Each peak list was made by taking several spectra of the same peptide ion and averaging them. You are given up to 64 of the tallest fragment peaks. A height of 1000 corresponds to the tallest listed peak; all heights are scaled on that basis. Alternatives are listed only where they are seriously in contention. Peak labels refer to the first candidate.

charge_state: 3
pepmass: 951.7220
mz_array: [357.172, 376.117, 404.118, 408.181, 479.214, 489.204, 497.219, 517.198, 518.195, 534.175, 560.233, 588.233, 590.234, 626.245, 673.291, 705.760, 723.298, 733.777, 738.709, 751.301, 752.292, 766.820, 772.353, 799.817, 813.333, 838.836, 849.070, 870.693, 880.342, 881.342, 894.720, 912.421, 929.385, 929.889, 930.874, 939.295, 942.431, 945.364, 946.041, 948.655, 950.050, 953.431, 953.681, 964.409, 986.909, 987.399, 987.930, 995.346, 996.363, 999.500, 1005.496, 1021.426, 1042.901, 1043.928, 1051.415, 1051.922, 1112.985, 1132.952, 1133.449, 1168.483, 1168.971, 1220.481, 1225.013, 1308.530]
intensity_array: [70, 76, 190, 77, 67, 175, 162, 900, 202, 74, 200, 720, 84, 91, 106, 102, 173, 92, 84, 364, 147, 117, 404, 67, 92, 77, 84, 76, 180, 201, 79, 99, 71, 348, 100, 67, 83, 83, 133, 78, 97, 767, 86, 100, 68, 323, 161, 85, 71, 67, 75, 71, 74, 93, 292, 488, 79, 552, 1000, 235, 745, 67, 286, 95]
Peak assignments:
813.333	y6
1308.530	y11
766.820	y13^2 +HS
881.342	y16^2 +SAA
929.889	y17^2 +P
987.399	y18^2 +D
1051.922	y19^2 +E
1133.449	y20^2 +Y
1168.971	y21^2 +A
870.693	y23^3 +C(+57.02)L
404.118	b4
517.198	b5 +L
588.233	b6 +A
751.301	b7 +Y
880.342	b8 +E
995.346	b9 +D
1220.481	y10-NH3
1042.901	y19-H2O^2
799.817	b16-H2O^2
489.204	a5
723.298	a7
946.041	prec-NH3^3
518.195	b5+i
752.292	b7+i
996.363	b9+i
Top candidate: GDAC(+57.02)LAYEDPSAAHSAGGFYN(+0.98)NYDMR [low, 45%] or GDAC(+57.02)LAYEDPSAAHSAGGFYNN(+0.98)YDMR [low, 45%]
The doubt is over which residue is modified.

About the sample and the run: The sample is from Zea mays. How were the ions fragmented? By CID.